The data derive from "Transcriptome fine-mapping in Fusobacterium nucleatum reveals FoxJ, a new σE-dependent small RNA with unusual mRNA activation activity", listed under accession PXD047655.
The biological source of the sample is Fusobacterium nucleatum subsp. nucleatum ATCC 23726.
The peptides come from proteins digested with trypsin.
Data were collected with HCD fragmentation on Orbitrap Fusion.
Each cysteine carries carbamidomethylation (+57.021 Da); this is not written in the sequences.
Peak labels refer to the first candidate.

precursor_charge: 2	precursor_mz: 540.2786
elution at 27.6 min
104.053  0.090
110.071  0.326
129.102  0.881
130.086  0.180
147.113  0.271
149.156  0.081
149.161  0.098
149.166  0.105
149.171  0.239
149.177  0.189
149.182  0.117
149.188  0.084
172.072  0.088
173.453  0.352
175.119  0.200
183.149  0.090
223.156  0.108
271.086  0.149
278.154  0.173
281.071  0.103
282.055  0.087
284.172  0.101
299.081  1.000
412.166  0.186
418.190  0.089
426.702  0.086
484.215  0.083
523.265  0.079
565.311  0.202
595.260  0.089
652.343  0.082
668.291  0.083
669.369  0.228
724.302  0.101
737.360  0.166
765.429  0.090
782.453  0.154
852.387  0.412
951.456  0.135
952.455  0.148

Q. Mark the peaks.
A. 175.119 y1 +R | 565.311 y4 +KFD | 737.360 y6 +GD | 852.387 y7 +D | 426.702 y7++ | 951.456 y8 +V | 952.455 y8 isotope

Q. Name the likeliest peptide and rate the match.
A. KVDGDKFDR (99%)

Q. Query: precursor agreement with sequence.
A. Expected m/z 540.2776; deviation +1.8 ppm.

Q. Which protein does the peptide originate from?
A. Putative septation protein SpoVG (spoVG, Q8RH88), residues 10 to 18.

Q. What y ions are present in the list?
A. y1, y4, y6, y7 and y8.

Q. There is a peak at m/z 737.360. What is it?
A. m/z 737.360, ion y6, the last 6 residues (GDKFDR), charge 1+.